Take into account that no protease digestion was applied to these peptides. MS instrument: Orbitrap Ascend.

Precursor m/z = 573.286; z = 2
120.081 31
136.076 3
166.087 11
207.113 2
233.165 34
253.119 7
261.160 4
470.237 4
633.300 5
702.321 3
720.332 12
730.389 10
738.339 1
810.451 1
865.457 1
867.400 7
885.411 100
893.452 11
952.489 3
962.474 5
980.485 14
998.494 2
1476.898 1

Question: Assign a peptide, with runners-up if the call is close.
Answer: FLPRTDYSF
Match confidence: 0.99
Also possible: n/a

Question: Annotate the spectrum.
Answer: 885.411 y7; 233.165 a2; 120.081 immonium F; 980.485 b8; 720.332 PRTDYS internal; 893.452 b7; 166.087 y1; 730.389 b6; 867.400 y7-H2O; 253.119 y2; 633.300 PRTDY internal; 962.474 b8-H2O; 261.160 b2; 470.237 PRTD internal; 952.489 a8; 136.076 immonium Y; 998.494 y8; 865.457 a7

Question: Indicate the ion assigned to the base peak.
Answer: m/z 885.411 = y7; the last 7 residues (PRTDYSF), charge 1+.